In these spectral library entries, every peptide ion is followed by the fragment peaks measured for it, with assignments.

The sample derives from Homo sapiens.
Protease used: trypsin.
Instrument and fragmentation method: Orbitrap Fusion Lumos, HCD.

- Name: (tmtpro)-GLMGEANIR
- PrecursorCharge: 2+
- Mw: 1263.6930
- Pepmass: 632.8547
mz|Rel. Int.|ion
110.071|7|
120.081|3|
122.617|2|
122.728|2|
123.286|2|
123.397|2|
136.076|3|
158.092|5|y1-NH3
175.119|28|y1
178.407|100|
178.413|2|
187.071|2|
200.139|3|
226.118|2|
230.170|12|
232.176|3|
233.180|5|
271.176|5|y2-NH3
288.202|6|y2
305.214|6|intact tag
323.224|3|
356.189|2|
362.236|7|b1
365.196|6|
368.193|2|
376.251|3|
385.219|8|y3-NH3
388.287|3|
396.715|2|
402.246|2|y3
418.298|2|
419.257|3|
442.273|4|
447.325|3|a2
451.320|14|
456.255|3|y4-NH3
473.282|30|y4
475.320|11|b2
489.254|2|
503.252|3|
562.317|2|
562.350|3|
563.310|2|
579.379|4|
580.967|4|
601.353|4|
606.360|10|b3
611.300|2|
613.320|2|
620.369|3|
623.845|2|precursor-H2O++
624.383|2|
627.325|4|
627.658|3|
642.322|2|y6-NH3
659.347|7|y6
663.382|9|b4
676.392|2|
729.384|2|
733.451|3|
764.429|6|a5
790.385|7|y7
792.424|18|b5
793.380|2|
838.413|2|
840.920|2|
862.429|2|
863.461|11|b6
868.427|3|
903.469|6|y8
929.384|3|
938.006|3|
949.510|2|a7
960.492|6|
977.502|23|b7
1014.491|3|
1017.513|2|
1032.525|5|
1035.535|11|
1046.589|2|
1085.542|3|
1086.538|14|
1089.547|5|
1090.550|5|
1091.555|8|
1092.556|11|
1102.565|26|
1103.562|81|
1103.638|3|
1104.562|90|
1104.644|4|
1106.661|2|
1107.572|57|
1108.575|63|
1109.579|91|
1109.655|2|
1110.660|3|
1131.556|4|
1133.560|6|
1136.569|6|
Match confidence: 99%

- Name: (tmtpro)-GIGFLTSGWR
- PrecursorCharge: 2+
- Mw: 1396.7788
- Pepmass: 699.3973
mz|Rel. Int.|ion
110.071|14|
110.074|2|
120.081|11|Imm-F
136.075|10|
158.092|2|y1-NH3
159.091|13|Imm-W
175.118|16|y1
178.406|100|
178.412|14|
178.415|3|
181.097|3|
198.075|3|
216.113|2|
230.169|12|
232.176|3|
233.180|4|
238.118|4|
244.108|3|
305.214|13|intact tag
323.224|6|
344.171|3|y2-NH3
362.236|4|b1
376.251|3|
388.287|4|
390.303|2|
401.193|2|y3-NH3
404.283|4|
406.262|2|
418.219|4|y3
418.298|7|
419.257|5|
420.240|7|
425.235|2|
434.256|2|
451.320|25|
452.282|3|
473.761|7|
475.319|7|b2
488.224|2|y4-NH3
505.251|3|y4
505.331|4|
532.341|5|b3
547.315|6|
548.372|3|
552.367|5|
556.280|2|
564.402|3|
565.366|4|
598.390|3|
606.300|2|y5
610.354|3|
618.414|3|
623.317|3|
635.404|11|
651.417|2|a4
663.399|7|
677.381|3|
679.409|13|b4
681.390|2|
690.386|2|precursor-H2O++
709.387|2|
728.430|2|
776.483|6|
792.494|7|b5
793.384|2|
833.506|4|
834.507|6|
849.463|3|
857.475|3|
893.541|4|b6
906.440|2|y8-NH3
923.472|8|y8
937.966|2|
938.973|2|
946.515|3|
968.571|3|
980.570|2|b7
1036.554|3|y9
1037.596|5|b8
1050.578|2|
1093.583|4|
1147.601|2|
1165.612|5|
1168.622|6|
1193.618|2|
1218.630|4|
1219.625|5|
1223.644|4|
1224.640|5|
1235.652|18|
1236.649|51|
1237.649|59|
1240.659|28|
1241.664|33|
1242.668|52|
1242.779|2|
1265.648|2|
1267.654|2|
1268.654|2|
1271.669|4|
Match confidence: 99%

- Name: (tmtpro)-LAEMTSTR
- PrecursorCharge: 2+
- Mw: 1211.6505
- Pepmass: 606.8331
mz|Rel. Int.|ion
110.071|1|
116.071|1|
116.834|2|
116.945|2|
117.057|1|
117.280|1|
117.391|1|
117.503|2|
117.614|2|
143.082|1|
144.077|1|
157.108|1|y1-H2O
158.092|5|y1-NH3
171.076|2|
175.119|23|y1
178.405|21|
178.412|6|
189.087|1|
216.134|1|
230.170|6|
232.177|2|
233.180|4|
241.129|1|
259.140|7|y2-NH3
276.166|4|y2
305.214|5|intact tag
310.151|1|
328.161|2|
346.172|4|y3-NH3
363.198|5|y3
390.303|6|a1
416.732|2|
418.299|13|b1
425.737|3|
433.175|1|int(AEMT)
447.220|3|y4-NH3
451.242|1|
451.320|2|
460.248|1|
464.246|3|y4
489.336|10|b2
546.831|2|
574.872|1|
578.259|2|y5-NH3
584.819|7|
590.382|2|a3
591.827|2|
595.286|22|y5
597.827|8|precursor-H2O++
615.358|1|
618.378|28|b3
721.423|1|a4
724.328|5|y6
749.418|15|b4
778.341|1|y7-NH3
795.365|17|y7
806.440|2|
832.456|3|b5-H2O
850.466|9|b5
908.448|5|
919.487|4|b6-H2O
937.497|5|b6
962.462|2|
965.471|3|
979.487|1|
980.484|6|
983.493|10|
991.485|2|
996.493|2|
1007.495|2|
1008.494|5|
1011.502|3|
1013.511|3|
1020.533|2|b7-H2O
1022.498|1|
1033.505|5|
1034.498|12|
1037.506|4|
1038.512|6|
1039.514|8|
1040.514|11|
1050.523|22|
1051.520|77|
1051.592|1|
1052.520|100|
1052.593|2|
1055.530|45|
1056.533|52|
1057.537|76|
1057.610|1|
1058.609|1|
1078.518|2|
1079.515|4|
1080.515|5|
1081.518|5|
1082.522|6|
1084.528|4|
1085.532|6|
Match confidence: 99%

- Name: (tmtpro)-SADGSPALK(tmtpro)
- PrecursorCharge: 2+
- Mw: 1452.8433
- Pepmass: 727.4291
mz|Rel. Int.|ion
143.633|2|
143.744|3|
144.079|2|
144.302|2|
144.306|2|
173.149|3|
175.156|2|
178.406|50|
178.413|3|
179.169|3|
230.170|27|
232.176|7|
233.180|11|
248.194|2|
305.214|16|intact tag
364.252|4|a1
366.750|2|y4++
388.288|6|
392.246|24|b1
428.288|2|
435.288|5|a2
450.316|2|
451.320|59|y1
463.283|11|b2
481.293|2|
500.319|2|
503.331|3|
506.325|2|
564.404|27|y2
571.358|4|
572.357|5|
574.367|2|
575.324|2|
575.366|2|
576.370|3|
577.374|4|
578.310|69|b3
635.332|15|b4
635.441|6|y3
694.369|17|a5
695.363|2|
695.404|3|
695.863|4|
704.353|10|b5-H2O
712.422|2|
714.484|2|y4-H2O
716.409|3|
718.423|19|precursor-H2O++
720.426|2|
721.428|4|
722.363|70|b5
722.422|3|
731.491|2|
732.494|100|y4
801.407|2|b6-H2O
819.416|5|b6
819.525|12|y5
842.402|2|
843.399|2|
858.536|4|y6-H2O
862.458|7|a7
872.443|2|b7-H2O
876.547|62|y6
890.453|38|b7
902.477|2|
929.523|2|
973.567|2|y7-H2O
975.543|9|a8
985.527|2|b8-H2O
991.573|15|y7
1003.537|41|b8
1020.564|2|
1021.548|7|
1061.542|2|
1062.609|16|y8
1131.640|2|
1133.574|2|
1149.641|19|
1206.673|2|
1221.677|9|
1224.686|13|
1229.586|2|
1235.600|2|
1257.686|2|
1263.691|2|
1264.694|2|
1268.708|2|
1274.705|7|
1275.697|12|
1278.708|5|
1279.712|7|
1280.714|8|
1291.722|19|
1292.715|70|
1293.713|91|
1296.723|42|
1297.726|47|
1298.730|74|
1324.713|2|
1328.729|2|
Match confidence: 99%

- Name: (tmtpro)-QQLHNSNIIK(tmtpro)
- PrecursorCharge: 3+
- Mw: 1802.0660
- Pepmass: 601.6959
mz|Rel. Int.|ion
110.071|55|Imm-H
178.408|47|
185.055|3|
199.107|3|
202.082|9|int(NS)
230.170|13|
232.176|4|
233.180|6|
251.150|3|int(LH)
252.109|13|int(HN)
263.106|10|
265.101|7|
305.214|13|intact tag
311.171|3|
316.125|4|int(NSN)
322.241|3|
339.141|3|int(HNS)
371.716|3|
388.288|9|
392.243|30|
406.241|52|b4++
414.754|3|
429.209|4|int(NSNI)
433.273|30|b1
440.752|6|
449.265|13|
450.299|9|
450.319|3|
451.320|90|y1
453.184|4|int(HNSN)
461.303|3|
463.262|63|b5++
492.781|10|
497.773|14|b6-H2O++
506.778|36|b6++
532.283|5|
532.777|4|
533.337|7|a2
540.796|5|
541.290|15|
546.394|4|y2-H2O
549.802|15|
550.388|3|
554.794|23|b7-H2O++
555.288|23|b7-NH3++
556.824|3|y7-NH3++
560.329|4|
561.332|81|b2
563.402|4|
563.800|59|b7++
564.404|100|y2
565.336|8|y7++
566.268|4|
574.389|12|
590.016|3|
595.690|4|precursor-H2O+++
596.021|16|precursor-NH3+++
597.339|3|
597.832|12|
606.344|15|
611.336|3|b8-H2O++
611.829|7|b8-NH3++
620.342|22|b8++
646.421|18|a3
654.342|4|
655.345|7|
662.886|3|
664.432|7|
673.414|5|
674.416|100|b3
677.489|23|y3
687.472|5|
783.480|8|a4
791.531|18|y4
811.474|18|b4
812.962|6|
815.466|5|
820.974|3|
821.472|14|
823.977|9|
860.553|8|y5-H2O
878.563|30|y5
925.518|4|b5
972.459|3|
974.596|3|y6-H2O
975.579|8|y6-NH3
992.605|23|y6
1039.481|6|
1040.480|16|
1041.480|23|
1044.490|10|
1045.492|12|
1046.496|16|
1126.593|6|b7
1129.663|6|y7
1146.639|4|
1163.659|35|
1239.676|3|b8
1480.794|3|
1482.802|3|
Match confidence: 99%